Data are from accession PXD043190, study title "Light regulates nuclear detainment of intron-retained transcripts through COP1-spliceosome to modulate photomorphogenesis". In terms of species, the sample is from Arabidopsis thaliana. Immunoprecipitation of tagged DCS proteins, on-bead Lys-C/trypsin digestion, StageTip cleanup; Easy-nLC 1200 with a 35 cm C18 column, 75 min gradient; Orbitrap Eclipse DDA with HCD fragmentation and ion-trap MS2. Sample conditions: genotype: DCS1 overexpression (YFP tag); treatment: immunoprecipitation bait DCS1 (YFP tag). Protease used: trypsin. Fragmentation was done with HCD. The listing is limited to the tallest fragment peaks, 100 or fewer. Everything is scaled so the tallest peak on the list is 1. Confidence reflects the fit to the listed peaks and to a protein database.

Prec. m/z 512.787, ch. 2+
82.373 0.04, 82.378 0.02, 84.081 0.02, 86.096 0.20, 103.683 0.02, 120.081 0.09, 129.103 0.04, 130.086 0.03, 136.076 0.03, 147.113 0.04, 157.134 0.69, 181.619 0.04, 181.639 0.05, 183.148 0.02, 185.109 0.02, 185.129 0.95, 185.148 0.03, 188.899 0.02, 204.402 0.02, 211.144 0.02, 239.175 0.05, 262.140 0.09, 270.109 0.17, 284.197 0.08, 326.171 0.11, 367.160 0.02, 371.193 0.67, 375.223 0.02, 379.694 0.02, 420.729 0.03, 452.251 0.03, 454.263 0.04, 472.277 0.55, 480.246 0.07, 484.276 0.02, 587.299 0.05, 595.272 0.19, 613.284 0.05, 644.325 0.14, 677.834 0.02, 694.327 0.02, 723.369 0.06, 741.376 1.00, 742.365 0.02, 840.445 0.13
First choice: AIVPGDPLDK (near certain)
Mods: none; Chemical formula: C46H77N11O15; Cleavages seen: 8 of 9; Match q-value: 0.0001; Order not shown by the fragments: A1-I2
Fragment matches:
147.113,y1
262.140,y2
375.223,y3
472.277,y4
587.299,y5
644.325,y6
741.376,y7
371.193,y7 2+
840.445,y8
420.729,y8 2+
185.129,b2
284.197,b3
129.103,y1-H2O
130.086,y1-NH3
454.263,y4-H2O
723.369,y7-H2O
157.134,a2
183.148,internal PL-CO
211.144,internal PL
270.109,internal PGD
326.171,internal DPL
367.160,internal PGDP
480.246,internal PGDPL
595.272,internal PGDPLD
84.081,imm(K-NH3)
86.096,imm(L/I)